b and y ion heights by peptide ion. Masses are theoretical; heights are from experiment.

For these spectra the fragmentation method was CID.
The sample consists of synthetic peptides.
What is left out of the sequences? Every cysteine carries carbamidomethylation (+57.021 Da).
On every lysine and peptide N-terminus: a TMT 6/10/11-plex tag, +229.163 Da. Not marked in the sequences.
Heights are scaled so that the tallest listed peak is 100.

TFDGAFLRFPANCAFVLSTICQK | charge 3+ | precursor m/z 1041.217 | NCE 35
331.22	1	b1
376.28	11	y1
439.75	1	y5++
478.29	3	b2
504.33	6	y2
539.81	2	y7++
569.32	5	b8++
589.34	1	y8++
593.31	44	b3
642.85	3	b9++
650.33	4	b4
662.88	3	y9++
664.36	20	y3
691.38	5	b10++
698.40	3	y10++
721.37	5	b5
726.90	2	b11++
777.45	15	y4
778.41	4	y11++
783.92	5	b12++
835.43	2	y12++
863.93	10	b13++
868.44	6	b6
870.95	4	y13++
878.50	15	y5
899.45	13	b14++
919.48	5	y14++
965.53	36	y6
972.99	23	b15++
981.52	16	b7
993.01	8	y15++
1022.52	61	b16++
1071.06	5	y16++
1078.61	32	y7
1122.58	13	b18++
1127.61	7	y17++
1137.63	9	b8
1173.10	2	b19++
1177.68	11	y8
1201.14	10	y18++
1229.64	7	b20++
1236.66	3	y19++
1265.17	100	y20++
1284.69	5	b9
1309.66	11	b21++
1322.68	8	y21++
1324.75	8	y9
1373.69	13	b22++
1381.75	3	b10
1395.79	5	y10
1396.22	16	y22++
1452.78	4	b11
1555.82	2	y11
1566.83	2	b12
1669.86	1	y12
1740.90	1	y13
1797.89	1	b14
1837.95	4	y14
1944.96	3	b15
1985.02	2	y15

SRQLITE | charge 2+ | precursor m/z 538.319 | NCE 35
249.11	38	y2
317.20	4	b1
357.73	52	b4++
362.19	2	y3
380.22	1	y6++
414.27	73	b5++
464.79	100	b6++
475.28	3	y4
601.36	4	b3
603.33	2	y5
714.45	16	b4
759.44	4	y6
827.53	39	b5
928.58	5	b6

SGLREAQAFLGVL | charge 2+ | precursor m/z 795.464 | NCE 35
486.28	4	b7++
487.31	1	b3
521.80	8	b8++
595.33	38	b9++
643.41	2	b4
651.87	42	b10++
680.38	100	b11++
729.92	59	b12++
772.45	3	b5
843.49	2	b6
971.55	4	b7
1042.58	6	b8
1189.65	8	b9
1273.73	2	y12
1302.74	4	b10
1359.76	6	b11

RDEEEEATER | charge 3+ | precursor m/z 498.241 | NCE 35
175.12	35	y1
193.64	7	b1++
203.11	2	y3++
251.15	39	b2++
304.16	6	y2
315.67	28	b3++
367.67	1	y6++
380.20	33	b4++
386.27	2	b1
405.21	20	y3
432.19	5	y7++
444.72	56	b5++
476.25	49	y4
501.30	3	b2
509.24	37	b6++
544.76	40	b7++
554.23	4	y9++
595.28	26	b8++
605.29	35	y5
630.34	2	b3
659.80	100	b9++
734.33	24	y6
759.38	1	b4
863.37	13	y7
888.43	2	b5
992.42	10	y8
1017.47	1	b6
1088.51	2	b7
1107.44	1	y9